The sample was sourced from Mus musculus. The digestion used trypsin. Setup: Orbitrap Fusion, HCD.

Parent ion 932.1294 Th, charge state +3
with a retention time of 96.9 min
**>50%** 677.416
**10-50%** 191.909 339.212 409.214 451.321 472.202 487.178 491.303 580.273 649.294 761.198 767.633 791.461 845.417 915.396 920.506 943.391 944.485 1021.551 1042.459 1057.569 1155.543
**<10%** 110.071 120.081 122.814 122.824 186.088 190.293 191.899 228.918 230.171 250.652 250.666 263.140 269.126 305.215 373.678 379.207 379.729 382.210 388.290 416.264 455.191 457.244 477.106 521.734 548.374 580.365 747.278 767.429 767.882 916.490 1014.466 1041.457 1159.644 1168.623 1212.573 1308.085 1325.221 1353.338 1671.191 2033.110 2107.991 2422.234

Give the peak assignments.
- 451.321: y1 +K(tmtpro)
- 580.365: y2 +E
- 677.416: y3 +P
- 339.212: y3(2+)
- 791.461: y4 +N
- 920.506: y5 +E
- 1021.551: y6 +T
- 1168.623: y7 +F
- 580.273: b2 +(tmtpro)-C(cam)D
- 747.278: b3 +S(ph)
- 943.391: b5 +PV
- 1042.459: b6 +V
- 1155.543: b7 +L
- 1212.573: b8 +G
- 649.294: b3-H3PO4
- 845.417: b5-H3PO4
- 944.485: b6-H3PO4
- 1057.569: b7-H3PO4
- 915.396: a5
- 1014.466: a6
- 186.088: internal-QG
- 120.081: immonium F
- 305.215: cleaved tag

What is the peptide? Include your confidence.
#1 (tmtpro)-C(cam)DS(ph)PVVLGTQGQFTENPEK(tmtpro) (firm, 99%)